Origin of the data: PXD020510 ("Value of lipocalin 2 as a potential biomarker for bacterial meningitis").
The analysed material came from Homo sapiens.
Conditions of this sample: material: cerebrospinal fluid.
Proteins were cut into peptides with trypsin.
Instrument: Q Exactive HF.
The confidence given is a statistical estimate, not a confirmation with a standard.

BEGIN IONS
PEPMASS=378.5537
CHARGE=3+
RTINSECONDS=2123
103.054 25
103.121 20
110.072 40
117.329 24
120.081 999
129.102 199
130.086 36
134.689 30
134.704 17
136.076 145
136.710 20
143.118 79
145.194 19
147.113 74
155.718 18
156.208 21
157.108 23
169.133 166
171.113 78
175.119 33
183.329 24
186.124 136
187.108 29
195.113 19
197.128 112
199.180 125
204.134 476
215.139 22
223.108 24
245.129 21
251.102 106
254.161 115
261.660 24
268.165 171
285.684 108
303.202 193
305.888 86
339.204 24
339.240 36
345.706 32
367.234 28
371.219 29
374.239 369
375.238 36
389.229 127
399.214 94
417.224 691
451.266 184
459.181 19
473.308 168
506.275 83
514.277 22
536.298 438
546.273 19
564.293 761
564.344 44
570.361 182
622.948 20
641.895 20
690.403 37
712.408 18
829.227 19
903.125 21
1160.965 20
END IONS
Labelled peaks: 147.113 = y1 +K; 204.134 = y2 +G; 303.202 = y3 +V; 374.239 = y4 +A; 473.308 = y5 +V; 570.361 = y6 +P; 285.684 = y6++; 254.161 = b2 +RP; 417.224 = b3 +Y; 564.293 = b4 +F; 129.102 = y1-H2O; 130.086 = y1-NH3; 186.124 = y2-H2O; 187.108 = y2-NH3; 399.214 = b3-H2O; 389.229 = a3; 536.298 = a4; 143.118 = int VA-CO; 169.133 = int PV-CO; 171.113 = int VA; 197.128 = int PV; 245.129 = int FP; 268.165 = int PVA; 367.234 = int PVAV; 120.081 = immonium F; 136.076 = immonium Y
Likeliest peptide: RPYFPVAVGK (very strong, 99%)
Theoretical neutral mass: 1132.6393 Da | Mass error: -0.0 ppm | Backbone bonds with an ion: 8 of 9 | Precursor neutral mass: 1132.639 Da